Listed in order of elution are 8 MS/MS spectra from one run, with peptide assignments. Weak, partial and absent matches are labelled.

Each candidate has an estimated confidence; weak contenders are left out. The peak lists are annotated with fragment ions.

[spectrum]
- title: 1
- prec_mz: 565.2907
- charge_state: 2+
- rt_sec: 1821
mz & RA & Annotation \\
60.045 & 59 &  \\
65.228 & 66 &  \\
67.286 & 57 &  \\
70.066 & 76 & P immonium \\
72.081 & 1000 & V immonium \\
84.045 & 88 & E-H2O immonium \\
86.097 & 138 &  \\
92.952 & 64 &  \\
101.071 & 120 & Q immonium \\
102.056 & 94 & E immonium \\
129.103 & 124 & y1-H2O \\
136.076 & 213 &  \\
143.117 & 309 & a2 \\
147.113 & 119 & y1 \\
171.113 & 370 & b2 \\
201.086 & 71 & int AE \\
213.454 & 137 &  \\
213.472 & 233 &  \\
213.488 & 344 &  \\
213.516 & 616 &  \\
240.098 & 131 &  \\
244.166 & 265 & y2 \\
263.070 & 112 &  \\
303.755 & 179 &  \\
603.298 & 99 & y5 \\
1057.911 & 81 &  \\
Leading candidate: VAEQVETEPK (prob. 0.80); alternatively anything else (prob. 0.20)

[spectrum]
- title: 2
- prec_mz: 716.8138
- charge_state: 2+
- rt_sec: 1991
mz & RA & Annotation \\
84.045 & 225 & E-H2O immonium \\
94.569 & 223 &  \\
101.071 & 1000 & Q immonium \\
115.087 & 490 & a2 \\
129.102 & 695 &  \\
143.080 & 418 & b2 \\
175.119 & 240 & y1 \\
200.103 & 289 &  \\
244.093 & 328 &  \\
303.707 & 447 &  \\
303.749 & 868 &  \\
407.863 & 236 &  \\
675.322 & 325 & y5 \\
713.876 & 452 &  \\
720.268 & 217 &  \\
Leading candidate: AAQDEDQLEEER (prob. 0.60); alternatively anything else (prob. 0.40)

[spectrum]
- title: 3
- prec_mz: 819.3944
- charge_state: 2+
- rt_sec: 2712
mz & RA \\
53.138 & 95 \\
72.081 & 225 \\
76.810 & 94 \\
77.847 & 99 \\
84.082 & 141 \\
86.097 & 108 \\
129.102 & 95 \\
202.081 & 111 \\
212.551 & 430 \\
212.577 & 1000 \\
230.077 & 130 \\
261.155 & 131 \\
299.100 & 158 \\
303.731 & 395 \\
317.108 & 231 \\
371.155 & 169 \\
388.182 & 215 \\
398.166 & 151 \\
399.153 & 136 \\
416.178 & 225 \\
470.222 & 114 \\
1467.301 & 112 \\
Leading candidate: unassigned

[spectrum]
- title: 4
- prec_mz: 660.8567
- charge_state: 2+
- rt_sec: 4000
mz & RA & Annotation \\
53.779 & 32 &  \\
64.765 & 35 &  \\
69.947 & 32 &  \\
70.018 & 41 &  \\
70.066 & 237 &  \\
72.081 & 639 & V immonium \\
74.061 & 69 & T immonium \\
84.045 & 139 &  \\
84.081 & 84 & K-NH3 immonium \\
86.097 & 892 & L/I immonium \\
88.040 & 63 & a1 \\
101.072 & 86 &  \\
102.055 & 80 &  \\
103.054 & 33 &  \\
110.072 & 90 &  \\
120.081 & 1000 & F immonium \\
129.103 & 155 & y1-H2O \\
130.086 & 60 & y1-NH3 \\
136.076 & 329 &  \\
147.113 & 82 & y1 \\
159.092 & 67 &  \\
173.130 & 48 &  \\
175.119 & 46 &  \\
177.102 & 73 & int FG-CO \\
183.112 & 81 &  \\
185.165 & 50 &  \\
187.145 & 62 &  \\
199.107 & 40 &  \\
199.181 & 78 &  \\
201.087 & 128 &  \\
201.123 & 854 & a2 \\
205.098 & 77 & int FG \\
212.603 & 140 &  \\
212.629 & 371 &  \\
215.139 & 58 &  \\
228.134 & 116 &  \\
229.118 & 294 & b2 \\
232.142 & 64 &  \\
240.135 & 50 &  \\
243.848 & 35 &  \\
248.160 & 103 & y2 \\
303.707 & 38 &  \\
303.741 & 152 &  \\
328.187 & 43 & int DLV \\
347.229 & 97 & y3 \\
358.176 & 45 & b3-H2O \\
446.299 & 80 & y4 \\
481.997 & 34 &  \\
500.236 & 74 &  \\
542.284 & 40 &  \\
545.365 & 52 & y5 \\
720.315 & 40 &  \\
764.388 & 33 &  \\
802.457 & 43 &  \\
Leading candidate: DLFGDDLVVVTK (prob. 0.85); alternatively anything else (prob. 0.15)

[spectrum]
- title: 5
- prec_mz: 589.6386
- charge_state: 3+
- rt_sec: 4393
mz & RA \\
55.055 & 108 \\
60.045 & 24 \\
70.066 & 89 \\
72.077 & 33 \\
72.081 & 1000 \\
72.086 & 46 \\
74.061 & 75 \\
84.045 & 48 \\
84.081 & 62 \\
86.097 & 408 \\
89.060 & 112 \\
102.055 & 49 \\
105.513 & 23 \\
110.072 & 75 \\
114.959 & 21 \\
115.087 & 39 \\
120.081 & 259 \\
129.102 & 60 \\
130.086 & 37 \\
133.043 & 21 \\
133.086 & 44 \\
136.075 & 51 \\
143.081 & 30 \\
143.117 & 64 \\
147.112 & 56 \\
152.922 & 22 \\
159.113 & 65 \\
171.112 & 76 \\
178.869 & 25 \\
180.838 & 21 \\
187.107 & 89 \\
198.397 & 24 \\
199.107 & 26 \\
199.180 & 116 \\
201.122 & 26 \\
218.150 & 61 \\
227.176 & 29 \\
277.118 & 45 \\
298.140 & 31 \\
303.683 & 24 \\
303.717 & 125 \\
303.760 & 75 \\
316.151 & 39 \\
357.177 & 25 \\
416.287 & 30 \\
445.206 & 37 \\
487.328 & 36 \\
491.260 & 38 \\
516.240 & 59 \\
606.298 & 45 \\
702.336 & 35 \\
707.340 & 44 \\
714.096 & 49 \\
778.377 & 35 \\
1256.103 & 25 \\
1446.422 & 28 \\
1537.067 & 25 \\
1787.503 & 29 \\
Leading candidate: unknown

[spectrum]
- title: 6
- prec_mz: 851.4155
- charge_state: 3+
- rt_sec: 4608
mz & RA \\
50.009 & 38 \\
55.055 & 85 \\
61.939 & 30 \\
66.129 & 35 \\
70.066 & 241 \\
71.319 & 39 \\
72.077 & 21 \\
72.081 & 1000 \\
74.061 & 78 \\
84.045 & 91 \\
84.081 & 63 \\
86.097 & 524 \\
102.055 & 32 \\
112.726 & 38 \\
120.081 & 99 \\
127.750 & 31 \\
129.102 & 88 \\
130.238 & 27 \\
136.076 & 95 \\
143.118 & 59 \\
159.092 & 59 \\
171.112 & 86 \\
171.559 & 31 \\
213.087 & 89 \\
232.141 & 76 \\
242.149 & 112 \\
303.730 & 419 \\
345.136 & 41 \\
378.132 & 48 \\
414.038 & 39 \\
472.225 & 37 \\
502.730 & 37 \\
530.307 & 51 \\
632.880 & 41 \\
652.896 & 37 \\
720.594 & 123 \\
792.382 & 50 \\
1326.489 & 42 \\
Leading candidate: unidentified

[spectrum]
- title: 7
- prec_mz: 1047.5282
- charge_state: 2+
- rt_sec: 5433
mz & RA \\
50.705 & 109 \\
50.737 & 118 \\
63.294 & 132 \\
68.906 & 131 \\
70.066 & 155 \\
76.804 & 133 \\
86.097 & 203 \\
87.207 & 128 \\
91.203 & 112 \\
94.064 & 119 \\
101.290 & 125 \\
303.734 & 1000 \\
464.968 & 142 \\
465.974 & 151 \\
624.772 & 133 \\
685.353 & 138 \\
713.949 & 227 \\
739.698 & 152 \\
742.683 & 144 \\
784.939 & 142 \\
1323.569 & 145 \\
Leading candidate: unidentified

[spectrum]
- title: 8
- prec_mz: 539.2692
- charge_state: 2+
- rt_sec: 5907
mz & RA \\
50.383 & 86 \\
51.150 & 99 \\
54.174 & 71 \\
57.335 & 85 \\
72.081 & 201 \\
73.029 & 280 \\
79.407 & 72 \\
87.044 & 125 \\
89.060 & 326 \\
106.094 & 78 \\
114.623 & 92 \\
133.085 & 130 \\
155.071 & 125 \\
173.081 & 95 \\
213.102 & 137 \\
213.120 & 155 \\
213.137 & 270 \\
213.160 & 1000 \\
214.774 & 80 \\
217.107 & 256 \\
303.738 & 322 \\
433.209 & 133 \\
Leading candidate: no confident match

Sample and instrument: The sample was prepared from Fructobacillus tropaeoli. Cell-free extract separated by SEC (Superdex 200) with ICP-MS detection of Se; main peak collected, reduced (DTT), alkylated (iodoacetamide), trypsin digested on filter; nanoLC C18 90 min gradient, Q Exactive HF MS/MS. Sample conditions: strain: CRL 2034; material: cell-free extract; medium: MRSf; time: 24 h growth; extract: size-exclusion chromatography selenium peak fraction, trypsin digest. For digestion, trypsin was used. For these measurements the instrument was Q Exactive HF and fragmentation was done by HCD.